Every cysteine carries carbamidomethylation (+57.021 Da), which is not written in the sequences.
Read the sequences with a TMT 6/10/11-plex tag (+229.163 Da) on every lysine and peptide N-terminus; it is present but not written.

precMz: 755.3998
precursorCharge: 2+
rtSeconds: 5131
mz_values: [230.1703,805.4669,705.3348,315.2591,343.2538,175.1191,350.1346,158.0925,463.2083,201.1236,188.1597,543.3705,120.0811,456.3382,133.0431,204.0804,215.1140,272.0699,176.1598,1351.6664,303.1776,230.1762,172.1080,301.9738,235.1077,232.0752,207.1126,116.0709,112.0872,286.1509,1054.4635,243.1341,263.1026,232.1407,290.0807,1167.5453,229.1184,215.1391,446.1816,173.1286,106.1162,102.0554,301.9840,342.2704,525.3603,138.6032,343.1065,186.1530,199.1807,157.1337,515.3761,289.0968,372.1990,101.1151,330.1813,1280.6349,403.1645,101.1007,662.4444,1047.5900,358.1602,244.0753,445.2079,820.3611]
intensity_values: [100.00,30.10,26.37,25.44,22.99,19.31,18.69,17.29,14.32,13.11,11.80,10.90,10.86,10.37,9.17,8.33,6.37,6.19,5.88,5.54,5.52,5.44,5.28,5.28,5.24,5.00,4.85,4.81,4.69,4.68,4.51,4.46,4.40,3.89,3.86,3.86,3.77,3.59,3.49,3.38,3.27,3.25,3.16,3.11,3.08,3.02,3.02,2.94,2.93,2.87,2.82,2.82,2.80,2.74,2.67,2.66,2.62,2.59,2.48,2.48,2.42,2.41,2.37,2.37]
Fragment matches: y1 +R 175.1191, y2 +G 232.1407, y3 +A 303.1776, y4 +C 463.2083, y6 +IE 705.3348, y7 +D 820.3611, y9 +SF 1054.4635, y10 +L 1167.5453, b1 +I 343.2538, b2 +L 456.3382, b3 +S 543.3705, b5 +FD 805.4669, b7 +IE 1047.5900, y1-NH3 158.0925, y2-NH3 215.1140, y3-NH3 286.1509, y4-NH3 446.1816, b3-H2O 525.3603, a1 315.2591, a3 515.3761, internal-LS-CO 173.1286, internal-LS 201.1236, internal-CA-CO 204.0804, internal-SF-CO 207.1126, internal-IE-CO 215.1391, internal-DI 229.1184, internal-CA 232.0752, internal-SF 235.1077, internal-IE 243.1341, internal-FD 263.1026, internal-EC-H2O 272.0699, internal-CAG 289.0968, internal-EC 290.0807, internal-SFD 350.1346, internal-DIE 358.1602, internal-IEC 403.1645, imm(E) 102.0554, imm(R-NH3) 112.0872, imm(F) 120.0811, imm(C(cam)) 133.0431, tag ion 230.1703
Candidates:
- ILSFDIECAGR, probability 99%
PTMs: only the fixed ones | Chemical formula: C63[13C]4H109N16[15N]O20S | Precursor error: -0.6 ppm | Explained intensity: 83% | Protein: DNA polymerase delta catalytic subunit (PolD1, P54358) | Residues: 296-306 | Organism: Drosophila melanogaster

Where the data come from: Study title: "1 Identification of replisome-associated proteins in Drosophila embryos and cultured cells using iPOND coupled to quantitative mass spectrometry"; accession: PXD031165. The material is from Drosophila melanogaster. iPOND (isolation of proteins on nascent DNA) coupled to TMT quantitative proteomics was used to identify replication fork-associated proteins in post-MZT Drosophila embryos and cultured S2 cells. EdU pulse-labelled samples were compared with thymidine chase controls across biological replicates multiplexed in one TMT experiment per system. Sample details: material: whole embryos; time: 3-5 h after egg laying (post-MZT); extract: iPOND streptavidin pull-down of EdU-labelled nascent chromatin; multiplexed conditions: EdU pulse and thymidine chase replicates. Digestion enzyme: trypsin. Fragmented by HCD.